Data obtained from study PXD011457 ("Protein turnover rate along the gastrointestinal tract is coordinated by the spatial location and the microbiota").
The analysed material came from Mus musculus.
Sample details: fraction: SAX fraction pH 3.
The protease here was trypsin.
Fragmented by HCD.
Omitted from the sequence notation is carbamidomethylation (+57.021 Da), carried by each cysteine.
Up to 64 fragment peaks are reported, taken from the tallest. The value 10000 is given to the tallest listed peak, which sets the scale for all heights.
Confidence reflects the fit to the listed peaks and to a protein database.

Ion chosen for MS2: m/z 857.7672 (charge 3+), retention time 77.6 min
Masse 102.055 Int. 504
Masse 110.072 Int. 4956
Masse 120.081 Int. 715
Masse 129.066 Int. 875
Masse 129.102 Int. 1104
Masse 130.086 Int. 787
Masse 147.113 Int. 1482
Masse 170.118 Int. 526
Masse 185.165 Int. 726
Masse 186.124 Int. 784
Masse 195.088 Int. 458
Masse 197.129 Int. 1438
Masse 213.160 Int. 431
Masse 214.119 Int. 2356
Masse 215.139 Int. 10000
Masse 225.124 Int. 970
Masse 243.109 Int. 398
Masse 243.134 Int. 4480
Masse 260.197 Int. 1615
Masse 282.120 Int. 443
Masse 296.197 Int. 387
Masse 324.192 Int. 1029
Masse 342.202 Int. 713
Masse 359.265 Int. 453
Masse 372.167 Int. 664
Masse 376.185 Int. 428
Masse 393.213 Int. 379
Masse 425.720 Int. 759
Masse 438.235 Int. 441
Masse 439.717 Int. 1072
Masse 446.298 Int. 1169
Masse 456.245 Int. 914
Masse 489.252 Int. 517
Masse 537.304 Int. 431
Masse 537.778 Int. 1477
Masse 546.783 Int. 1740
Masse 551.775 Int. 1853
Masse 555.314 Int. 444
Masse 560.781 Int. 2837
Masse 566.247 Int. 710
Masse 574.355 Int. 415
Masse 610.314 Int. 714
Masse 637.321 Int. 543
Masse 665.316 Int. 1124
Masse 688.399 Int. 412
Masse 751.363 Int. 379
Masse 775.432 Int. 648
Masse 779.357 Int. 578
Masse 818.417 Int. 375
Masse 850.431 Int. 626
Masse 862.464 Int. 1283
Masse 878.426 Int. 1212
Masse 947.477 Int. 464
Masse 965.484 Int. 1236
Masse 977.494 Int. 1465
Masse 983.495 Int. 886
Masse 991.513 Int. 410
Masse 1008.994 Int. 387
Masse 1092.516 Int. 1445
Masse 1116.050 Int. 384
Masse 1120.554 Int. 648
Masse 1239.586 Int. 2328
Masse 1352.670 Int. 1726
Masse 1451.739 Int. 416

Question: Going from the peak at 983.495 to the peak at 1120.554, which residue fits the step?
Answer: Observed 137.059, residue mass 137.059, matched to histidine (H).

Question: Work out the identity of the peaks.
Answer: a2 at 215.139, H immonium at 110.072, b2 at 243.134, b10²⁺ at 560.781, int VN at 214.119, y11 at 1239.586, b10-H2O²⁺ at 551.775, y12 at 1352.670, y2 at 260.197, y1 at 147.113, y9 at 977.494, y10 at 1092.516, y8 at 862.464, b9-H2O at 965.484, y4 at 446.298, y1-H2O at 129.102, b3-H2O at 324.192, b2-H2O at 225.124, b4 at 456.245, b9 at 983.495, y1-NH3 at 130.086, int VN-CO at 186.124, int IV-CO at 185.165, F immonium at 120.081, b11²⁺ at 610.314, b3 at 342.202, int HSF at 372.167, b10 at 1120.554, y7 at 775.432, y9²⁺ at 489.252, a1 at 102.055, int GH at 195.088, y3 at 359.265, b5 at 555.314, int GHS at 282.120, b4-H2O at 438.235, b5-H2O at 537.304, int IV at 213.160, int IFD at 376.185, y13 at 1451.739, y5 at 574.355, y6 at 688.399, int NQ at 243.109, y18²⁺ at 1008.994, b8-H2O at 818.417

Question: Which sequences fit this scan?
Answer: EIVNVGHSFHVIFDDSSNQSVLK
Est. probability: 99%

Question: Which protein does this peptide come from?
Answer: Carbonic anhydrase 1 (Ca1, P13634), residues 59 to 81.

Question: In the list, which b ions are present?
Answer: b2, b3, b4, b5, b9, b10 and b11.

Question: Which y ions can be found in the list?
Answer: y1, y2, y3, y4, y5, y6, y7, y8, y9, y10, y11, y12, y13 and y18.